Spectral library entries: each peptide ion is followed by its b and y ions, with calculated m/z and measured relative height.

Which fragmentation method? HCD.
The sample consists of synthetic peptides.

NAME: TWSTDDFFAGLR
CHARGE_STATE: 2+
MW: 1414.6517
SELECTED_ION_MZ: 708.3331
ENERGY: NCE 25
mass  rel_int [%]  Annotation
175.119  3  y1
288.134  60  b2
288.203  2  y2
345.224  7  y3
375.166  6  b3
416.262  9  y4
476.214  1  b4
563.330  10  y5
564.770  1  y10^2+
591.241  2  b5
657.809  4  y11^2+
706.268  1  b6
710.398  8  y6
825.425  8  y7
853.336  1  b7
940.452  12  y8
1000.405  1  b8
1041.500  18  y9
1128.532  100  y10
$$$$

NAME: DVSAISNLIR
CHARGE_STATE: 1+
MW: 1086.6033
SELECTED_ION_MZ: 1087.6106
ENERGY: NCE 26
mass  rel_int [%]  Annotation
175.119  28  y1
288.203  3  y2
373.172  5  b4
401.287  5  y3
486.256  4  b5
515.330  3  y4
602.362  4  y5
800.415  17  b8
913.499  5  b9
972.584  100  y9
$$$$

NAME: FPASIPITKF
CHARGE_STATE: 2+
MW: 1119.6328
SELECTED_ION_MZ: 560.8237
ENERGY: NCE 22
mass  rel_int [%]  Annotation
166.086  7  y1
245.128  19  b2
294.181  9  y2
316.166  9  b3
359.729  1  y6^2+
395.229  8  y3
403.198  6  b4
438.763  1  y8^2+
478.284  10  b9^2+
487.289  100  y9^2+
508.313  1  y4
516.282  23  b5
605.366  48  y5
613.334  1  b6
718.450  6  y6
726.419  10  b7
805.482  15  y7
827.466  12  b8
876.519  36  y8
955.561  5  b9
973.572  6  y9
$$$$

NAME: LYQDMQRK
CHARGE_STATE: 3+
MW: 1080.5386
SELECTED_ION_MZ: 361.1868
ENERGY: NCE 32
mass  rel_int [%]  Annotation
147.113  8  y1
277.155  2  b2
281.660  15  y4^2+
303.214  13  y2
339.174  7  y5^2+
431.272  28  y3
468.224  1  b7^2+
484.735  17  y7^2+
562.313  44  y4
677.340  100  y5
805.398  27  y6
$$$$